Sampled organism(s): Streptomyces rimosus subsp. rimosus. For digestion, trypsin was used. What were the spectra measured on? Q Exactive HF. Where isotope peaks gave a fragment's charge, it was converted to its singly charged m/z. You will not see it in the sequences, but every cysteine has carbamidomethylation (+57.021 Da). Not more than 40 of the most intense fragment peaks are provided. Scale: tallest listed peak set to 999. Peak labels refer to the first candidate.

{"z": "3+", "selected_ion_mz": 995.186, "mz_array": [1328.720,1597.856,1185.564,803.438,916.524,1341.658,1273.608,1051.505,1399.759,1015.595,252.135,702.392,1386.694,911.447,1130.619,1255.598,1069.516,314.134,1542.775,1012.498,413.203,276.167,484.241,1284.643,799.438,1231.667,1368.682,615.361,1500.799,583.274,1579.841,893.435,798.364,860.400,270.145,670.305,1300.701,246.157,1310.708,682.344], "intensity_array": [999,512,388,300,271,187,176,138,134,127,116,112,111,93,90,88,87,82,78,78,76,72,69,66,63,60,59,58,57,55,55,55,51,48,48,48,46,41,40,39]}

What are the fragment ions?
* 246.157 = y2 +AR
* 615.361 = y6
* 702.392 = y7 +S
* 803.438 = y8 +T
* 916.524 = y9 +I
* 1015.595 = y10 +V
* 1130.619 = y11 +D
* 1231.667 = y12 +T
* 1328.720 = y13 +P
* 1399.759 = y14 +A
* 1500.799 = y15 +T
* 1597.856 = y16 +P
* 799.438 = y16²⁺
* 314.134 = b3 +TPD
* 484.241 = b5 +AV
* 670.305 = b7 +AD
* 798.364 = b8 +Q
* 911.447 = b9 +L
* 1012.498 = b10 +T
* 1069.516 = b11 +G
* 1273.608 = b13 +FG
* 1386.694 = b14 +L
* 1310.708 = y13-H2O
* 1579.841 = y16-H2O
* 893.435 = b9-H2O
* 1051.505 = b11-H2O
* 1255.598 = b13-H2O
* 1368.682 = b14-H2O
* 252.135 = int(PTA-H2O)
* 270.145 = int(PTA)
* 413.203 = int(PTDV)
* 583.274 = int(PTAPTD)

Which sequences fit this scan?
TPDAVADQLTGFGLPTAPTDVITSAQAVAR
Confidence: 98%

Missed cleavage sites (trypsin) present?
Missed sites: 0.